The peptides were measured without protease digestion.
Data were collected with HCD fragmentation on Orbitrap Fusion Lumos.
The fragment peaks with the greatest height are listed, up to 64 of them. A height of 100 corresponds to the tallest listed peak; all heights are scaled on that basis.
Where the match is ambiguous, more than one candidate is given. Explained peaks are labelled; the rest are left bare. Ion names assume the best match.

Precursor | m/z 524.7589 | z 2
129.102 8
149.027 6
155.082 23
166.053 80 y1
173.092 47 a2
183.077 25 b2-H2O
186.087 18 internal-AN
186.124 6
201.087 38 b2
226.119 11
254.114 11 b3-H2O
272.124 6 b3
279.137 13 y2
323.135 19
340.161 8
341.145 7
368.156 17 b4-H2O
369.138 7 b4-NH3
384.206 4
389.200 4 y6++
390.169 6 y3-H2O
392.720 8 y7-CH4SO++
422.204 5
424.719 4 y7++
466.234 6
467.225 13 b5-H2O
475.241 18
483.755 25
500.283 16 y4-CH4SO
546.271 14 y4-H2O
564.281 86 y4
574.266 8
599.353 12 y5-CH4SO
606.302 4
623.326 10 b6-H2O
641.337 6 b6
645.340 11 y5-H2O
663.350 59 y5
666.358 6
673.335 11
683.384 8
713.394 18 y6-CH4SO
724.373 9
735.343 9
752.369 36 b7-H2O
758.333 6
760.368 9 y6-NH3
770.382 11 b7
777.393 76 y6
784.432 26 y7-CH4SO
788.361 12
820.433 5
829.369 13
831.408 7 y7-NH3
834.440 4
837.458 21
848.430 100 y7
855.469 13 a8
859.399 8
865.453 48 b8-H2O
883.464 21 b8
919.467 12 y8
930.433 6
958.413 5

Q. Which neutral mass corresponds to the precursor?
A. The expression (m/z − 1.00728) × 2 evaluates to 1047.503 Da.

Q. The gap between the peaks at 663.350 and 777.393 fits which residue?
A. With a residue mass of 114.043, asparagine (N) matches the gap of 114.043.

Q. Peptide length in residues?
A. 9 residues long.

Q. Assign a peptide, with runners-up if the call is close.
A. {"EAANVRELM[Oxidation]": 0.99}

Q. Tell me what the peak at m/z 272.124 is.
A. The signal at m/z 272.124 is annotated b3: the first 3 residues (EAA), charge 1+.

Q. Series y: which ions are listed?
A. y1, y2, y4, y5, y6, y7 and y8.

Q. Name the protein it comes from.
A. Tumor necrosis factor alpha-induced protein 2 (TNFAIP2, Q03169), residues 324 to 332.

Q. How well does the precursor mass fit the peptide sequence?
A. The error is +1.3 ppm relative to the theoretical m/z of 524.7582.